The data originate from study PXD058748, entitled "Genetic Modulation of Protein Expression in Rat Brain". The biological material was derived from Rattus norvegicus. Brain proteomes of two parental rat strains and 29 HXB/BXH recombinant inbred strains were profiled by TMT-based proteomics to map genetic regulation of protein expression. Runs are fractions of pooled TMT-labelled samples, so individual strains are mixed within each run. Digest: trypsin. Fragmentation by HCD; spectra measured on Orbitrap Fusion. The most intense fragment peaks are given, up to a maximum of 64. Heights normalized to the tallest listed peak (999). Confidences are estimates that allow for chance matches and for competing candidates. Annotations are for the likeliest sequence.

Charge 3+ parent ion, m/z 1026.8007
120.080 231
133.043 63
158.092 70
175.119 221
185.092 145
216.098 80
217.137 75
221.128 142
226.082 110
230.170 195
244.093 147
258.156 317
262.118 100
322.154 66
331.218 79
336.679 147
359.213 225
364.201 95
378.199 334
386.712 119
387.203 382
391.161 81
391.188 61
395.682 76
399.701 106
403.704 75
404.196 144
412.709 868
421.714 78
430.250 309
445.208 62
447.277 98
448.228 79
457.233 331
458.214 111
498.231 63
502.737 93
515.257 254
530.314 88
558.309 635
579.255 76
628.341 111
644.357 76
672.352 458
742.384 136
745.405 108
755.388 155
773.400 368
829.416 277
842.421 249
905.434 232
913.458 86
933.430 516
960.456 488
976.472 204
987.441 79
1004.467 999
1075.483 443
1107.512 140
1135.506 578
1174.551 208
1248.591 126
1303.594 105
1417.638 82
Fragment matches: 175.119 y1 +R, 322.154 y2 +M(+15.99), 579.255 y4 +QE, 359.213 b1 +(+229.16)-E, 430.250 b2 +A, 558.309 b3 +Q, 672.352 b4 +N, 773.400 b5 +T, 933.430 b6 +C(+57.02), 1004.467 b7 +A, 1135.506 b8 +M, 1248.591 b9 +L, 158.092 y1-NH3, 258.156 y2-CH4SO, 515.257 y4-CH4SO, 628.341 y5-CH4SO, 742.384 y6-CH4SO, 829.416 y7-CH4SO, 960.456 y8-CH4SO, 1075.483 y9-CH4SO, 1174.551 y10-CH4SO, 1303.594 y11-CH4SO, 1417.638 y12-CH4SO, 755.388 b5-H2O, 987.441 b7-NH3, 331.218 a1, 530.314 a3, 644.357 a4, 745.405 a5, 905.434 a6, 976.472 a7, 1107.512 a8, 391.161 int. FNE, 120.080 imm F, 133.043 imm C(cam), 230.170 whole tag
Best hit: (+229.16)-EAQNTC(+57.02)AMLTTFNEVDMSNIQEM(+15.99)R
Confidence: 95%
Other contenders: nothing close
Theoretical neutral mass: 3077.3765 Da
Mass error: +1.2 ppm
Share of listed intensity explained: 66%
Bonds covered: 12 of 23
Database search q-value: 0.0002
Taxon: Rattus norvegicus
Order not shown by the fragments: T10-I20, Q21-E22